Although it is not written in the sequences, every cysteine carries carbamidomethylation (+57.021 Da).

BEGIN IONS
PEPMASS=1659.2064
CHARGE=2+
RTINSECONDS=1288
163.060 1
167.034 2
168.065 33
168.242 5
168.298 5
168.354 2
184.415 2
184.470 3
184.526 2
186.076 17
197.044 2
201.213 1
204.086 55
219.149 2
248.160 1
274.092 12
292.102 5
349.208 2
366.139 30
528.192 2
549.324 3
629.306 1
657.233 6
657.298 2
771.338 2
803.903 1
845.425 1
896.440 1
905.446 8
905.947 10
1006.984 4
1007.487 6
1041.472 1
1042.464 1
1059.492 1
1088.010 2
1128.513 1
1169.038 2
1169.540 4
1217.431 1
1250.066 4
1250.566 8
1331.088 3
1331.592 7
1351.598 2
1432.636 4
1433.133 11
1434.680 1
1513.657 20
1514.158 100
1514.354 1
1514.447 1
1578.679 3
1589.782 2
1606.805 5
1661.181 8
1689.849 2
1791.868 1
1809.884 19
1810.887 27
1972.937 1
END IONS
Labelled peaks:
168.065 ox HexNAc-2H2O
186.076 ox HexNAc-H2O
204.086 ox HexNAc
219.149 a2
248.160 y2
274.092 ox NeuAc-H2O
292.102 ox NeuAc
349.208 y3
366.139 ox HexHexNAc
528.192 ox Hex2HexNAc
549.324 y5
629.306 a6
657.233 ox HexHexNAcNeuAc
657.298 b6
771.338 b7
803.903 Y0²⁺
905.446 Y1²⁺
905.947 Y1²⁺ 13C
1006.984 Y2²⁺
1007.487 Y2²⁺ 13C
1041.472 b10-NH3
1088.010 Y3²⁺
1169.038 Y4²⁺
1169.540 Y4²⁺ 13C
1250.066 Y5²⁺
1250.566 Y5²⁺ 13C
1606.805 Y0
1809.884 Y1
1810.887 Y1 13C
Peptide: FVEGSHN[+1710.5977]STVSLTTK (confidence 90%)
Mods: an N-glycan of composition HexNAc3Hex5NeuAc1 on N7; Chemical formula: C134H217N23O73; Theoretical neutral mass: 3316.3975 Da; Error: +0.2 ppm; Measured neutral mass: 3316.398 Da; Residues the ladder does not order: F1-H6, S8-V10, S11-L12, T14-K15

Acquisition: Experimental condition: material: plasma. The peptides come from proteins digested with trypsin. The method of fragmentation was HCD.